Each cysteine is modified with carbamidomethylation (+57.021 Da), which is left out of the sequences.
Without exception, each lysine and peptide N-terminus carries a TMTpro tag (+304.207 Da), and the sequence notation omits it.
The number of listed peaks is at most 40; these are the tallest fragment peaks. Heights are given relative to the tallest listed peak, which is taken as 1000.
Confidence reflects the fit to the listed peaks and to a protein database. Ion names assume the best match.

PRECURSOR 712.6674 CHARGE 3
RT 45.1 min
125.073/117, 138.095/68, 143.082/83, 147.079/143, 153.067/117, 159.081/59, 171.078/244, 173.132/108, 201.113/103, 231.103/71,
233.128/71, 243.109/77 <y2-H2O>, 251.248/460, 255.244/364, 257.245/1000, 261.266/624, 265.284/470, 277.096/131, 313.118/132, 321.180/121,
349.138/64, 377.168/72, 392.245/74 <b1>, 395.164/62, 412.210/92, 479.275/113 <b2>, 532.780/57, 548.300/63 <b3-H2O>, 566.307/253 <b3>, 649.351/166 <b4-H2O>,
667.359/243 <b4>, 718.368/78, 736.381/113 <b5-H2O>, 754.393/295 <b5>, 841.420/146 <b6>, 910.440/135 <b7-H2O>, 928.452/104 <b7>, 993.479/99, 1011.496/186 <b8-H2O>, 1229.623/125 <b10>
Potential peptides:
1. SSSTSSSTVTSSAGSEQQN | 0.90
Chemical formula: C76[13C]7H139N23[15N]2O40 | Monoisotopic mass: 2134.9787 Da | Intensity explained: 29% | Backbone bonds with an ion: 8 of 18 | Precursor neutral mass: 2134.980 Da | Peptide ends: one end was not made by the enzyme

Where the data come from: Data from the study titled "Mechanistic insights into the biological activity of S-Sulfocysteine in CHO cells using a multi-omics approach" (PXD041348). The specimen is from Cricetulus griseus. Conditions of this sample: run type: fraction series; strain: CHO-K1 GS; material: cells; extract: tryptic peptides, high pH reversed-phase fraction; fraction: fraction 1. The proteins were cleaved with trypsin. Instrument: timsTOF Pro.